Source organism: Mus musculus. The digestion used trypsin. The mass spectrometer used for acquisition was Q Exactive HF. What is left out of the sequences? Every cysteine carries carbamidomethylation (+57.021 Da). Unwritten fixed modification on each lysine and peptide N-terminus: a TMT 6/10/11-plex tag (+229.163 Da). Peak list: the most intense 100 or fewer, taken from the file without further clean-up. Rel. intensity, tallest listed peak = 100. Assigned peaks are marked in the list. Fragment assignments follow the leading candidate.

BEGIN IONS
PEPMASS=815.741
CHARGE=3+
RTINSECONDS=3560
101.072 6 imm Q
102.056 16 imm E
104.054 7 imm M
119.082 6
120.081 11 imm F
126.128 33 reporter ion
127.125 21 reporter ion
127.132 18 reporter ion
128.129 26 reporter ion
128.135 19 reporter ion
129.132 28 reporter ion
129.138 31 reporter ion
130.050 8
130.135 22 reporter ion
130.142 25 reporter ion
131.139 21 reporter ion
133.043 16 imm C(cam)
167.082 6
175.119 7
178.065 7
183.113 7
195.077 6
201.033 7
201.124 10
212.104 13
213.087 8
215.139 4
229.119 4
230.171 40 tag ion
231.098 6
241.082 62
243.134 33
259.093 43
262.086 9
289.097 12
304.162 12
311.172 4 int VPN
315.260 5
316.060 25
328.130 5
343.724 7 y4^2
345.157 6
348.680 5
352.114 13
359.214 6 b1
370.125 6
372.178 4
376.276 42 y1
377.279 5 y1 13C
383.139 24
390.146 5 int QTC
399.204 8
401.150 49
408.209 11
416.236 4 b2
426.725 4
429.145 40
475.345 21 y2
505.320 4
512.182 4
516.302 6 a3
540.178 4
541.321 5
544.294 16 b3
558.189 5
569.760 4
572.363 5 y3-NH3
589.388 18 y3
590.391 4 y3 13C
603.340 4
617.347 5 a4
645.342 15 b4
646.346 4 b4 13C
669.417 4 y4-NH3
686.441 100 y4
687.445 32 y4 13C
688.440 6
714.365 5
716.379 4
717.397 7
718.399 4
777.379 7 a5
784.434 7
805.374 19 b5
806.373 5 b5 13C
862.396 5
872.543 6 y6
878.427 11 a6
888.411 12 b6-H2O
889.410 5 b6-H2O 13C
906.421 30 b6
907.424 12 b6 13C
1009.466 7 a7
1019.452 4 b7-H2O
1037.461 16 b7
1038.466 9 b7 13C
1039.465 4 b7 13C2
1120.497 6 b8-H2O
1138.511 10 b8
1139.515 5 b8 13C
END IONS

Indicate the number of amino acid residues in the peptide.
Length: 17 residues.

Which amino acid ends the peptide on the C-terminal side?
K, lysine.

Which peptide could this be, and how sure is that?
EGQTCTMTCQFSVPNVK, secure

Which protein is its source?
Titin (Ttn, A2ASS6), residues 9646 to 9662.

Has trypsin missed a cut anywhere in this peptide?
There are none.

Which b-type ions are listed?
b1, b2, b3, b4, b5, b6, b7 and b8.